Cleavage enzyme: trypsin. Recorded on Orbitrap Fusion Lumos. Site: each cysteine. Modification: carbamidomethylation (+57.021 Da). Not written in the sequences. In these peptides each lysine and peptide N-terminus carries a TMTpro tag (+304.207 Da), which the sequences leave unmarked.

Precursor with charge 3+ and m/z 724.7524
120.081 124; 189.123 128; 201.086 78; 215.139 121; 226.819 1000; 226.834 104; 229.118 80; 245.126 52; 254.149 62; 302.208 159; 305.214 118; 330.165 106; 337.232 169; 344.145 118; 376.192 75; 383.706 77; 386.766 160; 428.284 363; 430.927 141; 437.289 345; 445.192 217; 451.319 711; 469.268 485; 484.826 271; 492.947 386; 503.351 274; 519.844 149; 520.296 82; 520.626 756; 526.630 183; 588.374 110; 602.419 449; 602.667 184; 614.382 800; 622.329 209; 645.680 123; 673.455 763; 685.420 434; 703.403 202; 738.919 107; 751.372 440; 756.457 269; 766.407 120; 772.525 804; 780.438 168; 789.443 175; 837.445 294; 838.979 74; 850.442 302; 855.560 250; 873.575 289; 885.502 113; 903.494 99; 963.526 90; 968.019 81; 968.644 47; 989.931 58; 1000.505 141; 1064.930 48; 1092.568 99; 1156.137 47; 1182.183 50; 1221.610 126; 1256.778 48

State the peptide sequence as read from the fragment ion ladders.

A neutral mass of 2171.235 Da follows from the precursor at m/z 724.7524 with charge 3+.

y series from the C-terminal end, starting value H2O + H+ (19.018):
y1 451.319: +432.301 = K(+304.21)
y2 614.382: +163.063 = Y
y3 685.420: +71.038 = A
y4 756.457: +71.037 = A
y5 885.502: +129.045 = E
From the last y ion up to MH+: 1286.74 = an unassigned stretch

b series, N-terminal end first, starting from the mass of a proton (1.007):
b2 503.351: +502.344 = tentatively V + V, after taking off the terminal +304.21
b3 602.419: +99.068 = V
b4 673.455: +71.036 = A
b5 772.525: +99.070 = V
b6 873.575: +101.050 = T

Given the precursor mass, the b ion at 873.575 and the y ion at 885.502 break bonds that are 414.17 apart: an unassigned stretch

Combined: [502.344 Da]VAVT[414.17 Da]EAAYK. These steps give only the mass of each gap.

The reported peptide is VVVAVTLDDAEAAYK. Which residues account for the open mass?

[TMTpro]-VV weighs 502.344, for the gap of 502.344.
LDDA weighs 414.175, for the gap of 414.17.
The peptide's calculated mass is 2171.233 Da.

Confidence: 99%
Ions assigned: 305.214 is intact tag, 330.165 is int TLD, 344.145 is int LDD, 445.192 is int TLDD, 451.319 is y1+, 503.351 is b2+, 602.419 is b3+, 614.382 is y2+, 673.455 is b4+, 685.420 is y3+, 756.457 is y4+, 772.525 is b5+, 855.560 is b6-H2O+, 873.575 is b6+, 885.502 is y5+, 968.644 is b7-H2O+
Likely also present: LKTSHDDATVEELVEFVNSR (4+), giving 376.192 is y3+, 622.329 is y5+, 751.372 is y6+, 850.442 is y7+, 963.526 is y8+, 1092.568 is y9+, 1221.610 is y10+